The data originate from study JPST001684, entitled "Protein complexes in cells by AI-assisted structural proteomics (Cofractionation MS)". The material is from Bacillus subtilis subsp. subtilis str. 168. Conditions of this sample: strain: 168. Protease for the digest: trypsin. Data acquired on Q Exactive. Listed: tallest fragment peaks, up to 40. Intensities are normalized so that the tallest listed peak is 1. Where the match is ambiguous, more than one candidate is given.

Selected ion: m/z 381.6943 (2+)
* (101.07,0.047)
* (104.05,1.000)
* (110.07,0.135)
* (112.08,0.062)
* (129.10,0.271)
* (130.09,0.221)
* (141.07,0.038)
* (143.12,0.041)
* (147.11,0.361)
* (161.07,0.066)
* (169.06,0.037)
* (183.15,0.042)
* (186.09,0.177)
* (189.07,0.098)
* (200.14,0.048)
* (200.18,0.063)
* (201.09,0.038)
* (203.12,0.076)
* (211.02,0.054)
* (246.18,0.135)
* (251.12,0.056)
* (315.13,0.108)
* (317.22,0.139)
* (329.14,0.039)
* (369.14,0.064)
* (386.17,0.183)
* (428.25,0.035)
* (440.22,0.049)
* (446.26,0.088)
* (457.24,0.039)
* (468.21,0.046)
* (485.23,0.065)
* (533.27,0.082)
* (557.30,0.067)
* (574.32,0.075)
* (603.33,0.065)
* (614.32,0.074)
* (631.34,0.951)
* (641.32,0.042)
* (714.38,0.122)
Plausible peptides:
  MGQEAVK (0.99)
Molecular formula: C31H55N9O11S; Calculated monoisotopic mass: 761.3742 Da; Backbone bonds with an ion: 6 of 6; From protein: 4-hydroxy-tetrahydrodipicolinate reductase (dapB, P42976); Position in protein: 17-23; Taxon: Bacillus subtilis; Order not shown by the fragments: none
Explained peaks: 101.07 [imm. Q]; 104.05 [imm. M]; 129.10 [y1-H2O+]; 130.09 [y1-NH3+]; 147.11 [y1+]; 161.07 [a2+]; 186.09 [int(GQ)]; 189.07 [b2+]; 201.09 [int(EA)]; 246.18 [y2+]; 315.13 [int(GQE)]; 317.22 [y3+]; 329.14 [int(QEA)]; 386.17 [int(GQEA)]; 428.25 [y4-H2O+]; 446.26 [y4+]; 557.30 [y5-NH3+]; 574.32 [y5+]; 614.32 [y6-NH3+]; 631.34 [y6+]